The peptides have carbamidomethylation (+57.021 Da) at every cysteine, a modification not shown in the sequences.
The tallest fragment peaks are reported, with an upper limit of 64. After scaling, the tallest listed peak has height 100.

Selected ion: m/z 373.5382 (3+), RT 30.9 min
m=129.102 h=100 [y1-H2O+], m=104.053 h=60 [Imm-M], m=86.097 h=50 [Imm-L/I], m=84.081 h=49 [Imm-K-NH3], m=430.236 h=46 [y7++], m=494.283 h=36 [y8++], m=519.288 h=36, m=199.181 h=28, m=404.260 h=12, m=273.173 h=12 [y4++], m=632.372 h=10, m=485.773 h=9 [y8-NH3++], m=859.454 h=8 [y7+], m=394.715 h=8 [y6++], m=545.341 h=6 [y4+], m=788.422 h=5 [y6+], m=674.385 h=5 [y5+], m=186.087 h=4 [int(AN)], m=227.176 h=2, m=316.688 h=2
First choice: MKANELREK (high)
Source protein: Large ribosomal subunit protein uL29 (rpmC, Q88QM7)

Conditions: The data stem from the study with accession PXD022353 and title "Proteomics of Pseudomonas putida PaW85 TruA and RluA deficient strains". Source organism: Pseudomonas putida KT2440. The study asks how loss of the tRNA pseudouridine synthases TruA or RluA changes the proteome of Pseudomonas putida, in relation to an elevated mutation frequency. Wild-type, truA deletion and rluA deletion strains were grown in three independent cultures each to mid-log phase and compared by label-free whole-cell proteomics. The sample: strain: PaW85 (KT2440 isogenic); material: whole cells; genotype: wild type; medium: M9 glucose + casamino acids; time: mid-log phase. The digest was prepared with trypsin. What were the spectra measured on? LTQ Orbitrap XL.